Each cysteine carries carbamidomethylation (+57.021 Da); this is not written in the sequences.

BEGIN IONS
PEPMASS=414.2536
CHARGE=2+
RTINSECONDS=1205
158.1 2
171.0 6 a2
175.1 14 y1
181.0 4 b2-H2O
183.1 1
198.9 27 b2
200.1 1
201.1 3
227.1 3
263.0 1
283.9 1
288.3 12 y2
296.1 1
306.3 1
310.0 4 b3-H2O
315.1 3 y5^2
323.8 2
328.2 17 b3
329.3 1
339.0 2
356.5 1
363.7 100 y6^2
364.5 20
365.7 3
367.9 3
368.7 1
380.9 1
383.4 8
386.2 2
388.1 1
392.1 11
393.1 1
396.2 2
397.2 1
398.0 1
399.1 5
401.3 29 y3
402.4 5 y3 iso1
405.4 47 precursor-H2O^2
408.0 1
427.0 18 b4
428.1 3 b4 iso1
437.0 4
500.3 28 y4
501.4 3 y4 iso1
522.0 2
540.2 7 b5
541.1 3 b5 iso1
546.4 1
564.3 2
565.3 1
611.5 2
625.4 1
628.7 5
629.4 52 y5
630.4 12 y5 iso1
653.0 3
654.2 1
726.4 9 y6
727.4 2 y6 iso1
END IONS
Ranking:
1) TPEVIIR (0.99)
Mods: none
Formula: C37H66N10O11
Error: +1.7 ppm
Explained intensity: 79%
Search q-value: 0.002
Organism: Akkermansia muciniphila
Neutral mass: 826.493 Da

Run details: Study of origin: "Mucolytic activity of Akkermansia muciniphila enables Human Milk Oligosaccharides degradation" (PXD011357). The sample was prepared from Akkermansia muciniphila ATCC BAA-835. Recorded for this sample: strain: Muc T (ATCC BAA-835); material: cells; genotype: wild type; medium: basal medium with 0.5% purified mucin; time: 15 h. Peptides were produced with trypsin as the protease. MS2 spectra: CID, acquired on LTQ Orbitrap. Fragments were measured at unit resolution, so match them within 0.5 m/z.